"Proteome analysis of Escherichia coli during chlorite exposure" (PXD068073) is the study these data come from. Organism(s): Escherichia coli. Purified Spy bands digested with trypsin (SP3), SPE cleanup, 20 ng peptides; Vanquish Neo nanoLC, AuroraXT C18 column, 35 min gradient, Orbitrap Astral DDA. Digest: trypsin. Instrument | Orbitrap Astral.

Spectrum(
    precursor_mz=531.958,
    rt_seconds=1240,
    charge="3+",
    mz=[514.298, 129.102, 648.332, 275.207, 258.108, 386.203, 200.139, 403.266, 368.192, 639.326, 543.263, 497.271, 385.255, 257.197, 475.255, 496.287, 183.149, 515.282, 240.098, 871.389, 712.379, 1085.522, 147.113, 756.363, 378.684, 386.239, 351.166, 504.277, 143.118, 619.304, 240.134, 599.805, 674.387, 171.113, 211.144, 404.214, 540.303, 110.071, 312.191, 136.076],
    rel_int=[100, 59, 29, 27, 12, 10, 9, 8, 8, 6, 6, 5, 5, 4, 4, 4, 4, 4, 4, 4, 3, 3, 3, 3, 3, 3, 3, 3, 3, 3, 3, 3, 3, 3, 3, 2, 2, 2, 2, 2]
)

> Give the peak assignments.
504.277 -> y4, 619.304 -> y5, 756.363 -> y6, 378.684 -> y6^2, 871.389 -> y7, 1085.522 -> y9, 543.263 -> y9^2, 599.805 -> y10^2, 648.332 -> y11^2, 712.379 -> y12^2, 475.255 -> y12^3, 171.113 -> b2, 639.326 -> y11-H2O^2, 143.118 -> a2, 110.071 -> immonium H

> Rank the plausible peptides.
VAKPLTLDHDDLTR 0.99